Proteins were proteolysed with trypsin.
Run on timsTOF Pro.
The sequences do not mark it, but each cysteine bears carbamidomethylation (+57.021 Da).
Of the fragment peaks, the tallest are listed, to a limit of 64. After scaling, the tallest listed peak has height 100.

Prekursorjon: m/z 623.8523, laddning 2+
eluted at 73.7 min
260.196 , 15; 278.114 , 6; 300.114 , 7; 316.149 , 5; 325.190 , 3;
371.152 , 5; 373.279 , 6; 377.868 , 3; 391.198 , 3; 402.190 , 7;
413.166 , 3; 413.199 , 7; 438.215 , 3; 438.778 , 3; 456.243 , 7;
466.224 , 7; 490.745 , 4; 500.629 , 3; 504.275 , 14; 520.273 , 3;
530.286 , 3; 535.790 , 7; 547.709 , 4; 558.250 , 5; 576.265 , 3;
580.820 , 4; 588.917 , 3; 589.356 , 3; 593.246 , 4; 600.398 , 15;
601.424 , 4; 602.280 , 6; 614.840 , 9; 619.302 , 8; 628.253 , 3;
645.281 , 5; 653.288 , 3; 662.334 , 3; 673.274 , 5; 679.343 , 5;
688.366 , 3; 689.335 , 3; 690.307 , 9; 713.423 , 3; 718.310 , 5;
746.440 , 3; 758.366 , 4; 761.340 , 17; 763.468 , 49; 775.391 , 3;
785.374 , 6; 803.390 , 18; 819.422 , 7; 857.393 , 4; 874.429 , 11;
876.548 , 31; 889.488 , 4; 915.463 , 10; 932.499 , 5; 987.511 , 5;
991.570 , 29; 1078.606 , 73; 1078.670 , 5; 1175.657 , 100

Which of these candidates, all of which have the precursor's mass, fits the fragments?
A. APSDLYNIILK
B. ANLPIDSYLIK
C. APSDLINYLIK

It's A: APSDLYNIILK.

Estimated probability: 99%
Peaks accounted for: y2 260.196; y3 373.279; y5 600.398; y6 763.468; y7 876.548; y7(2+) 438.778; y8 991.570; y9 1078.606; y10 1175.657; b4 371.152; b7 761.340; b8 874.429; b9 987.511; y6-NH3 746.440; b5-H2O 466.224; b8-NH3 857.393; prec-H2O(2+) 614.840; PSD internal 300.114; SDL internal 316.149; PSDL internal 413.199; LYNI internal 504.275; PSDLY internal 576.265; PSDLYN internal 690.307